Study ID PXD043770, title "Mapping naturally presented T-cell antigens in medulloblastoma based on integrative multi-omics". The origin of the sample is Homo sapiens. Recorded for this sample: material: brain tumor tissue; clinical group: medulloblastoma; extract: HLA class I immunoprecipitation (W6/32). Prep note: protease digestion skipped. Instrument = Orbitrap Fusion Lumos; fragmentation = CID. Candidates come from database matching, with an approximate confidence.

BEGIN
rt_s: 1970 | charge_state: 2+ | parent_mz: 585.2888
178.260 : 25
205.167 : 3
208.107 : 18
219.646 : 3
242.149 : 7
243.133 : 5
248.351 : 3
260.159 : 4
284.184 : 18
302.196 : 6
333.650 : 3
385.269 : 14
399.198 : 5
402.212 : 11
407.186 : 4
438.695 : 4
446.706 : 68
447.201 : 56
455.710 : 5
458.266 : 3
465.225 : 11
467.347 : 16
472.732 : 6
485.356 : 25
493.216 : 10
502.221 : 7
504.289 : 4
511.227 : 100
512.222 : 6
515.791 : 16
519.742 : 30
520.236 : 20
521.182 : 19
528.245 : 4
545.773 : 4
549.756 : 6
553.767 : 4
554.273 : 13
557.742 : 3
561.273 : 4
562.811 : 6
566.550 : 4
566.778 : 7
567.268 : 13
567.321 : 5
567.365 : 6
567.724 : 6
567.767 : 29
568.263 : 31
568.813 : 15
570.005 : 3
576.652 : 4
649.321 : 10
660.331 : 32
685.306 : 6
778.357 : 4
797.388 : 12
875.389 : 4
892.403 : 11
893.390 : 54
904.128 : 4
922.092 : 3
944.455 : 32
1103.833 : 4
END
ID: QPFHREDQL, secure
Mods: none
Chemical formula: C51H76N16O16
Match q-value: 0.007
Protein: General transcription and DNA repair factor IIH helicase subunit XPD (ERCC2, P18074)
Residues: 726-734
Organism: Homo sapiens
Neutral mass: 1168.563 Da
What each peak is: 511.227: b8-17^2, 446.706: b7-18^2, 447.201: b7-17^2, 893.390: b7-17, 944.455: y7, 660.331: y5, 519.742: b8^2, 208.107: b2-18, 797.388: y6, 892.403: b7-18, 649.321: b5-17, 493.216: b4-17, 242.149: y2-18, 472.732: y7^2, 243.133: y2-17, 455.710: b7^2, 399.198: y6^2, 778.357: b6-17, 260.159: y2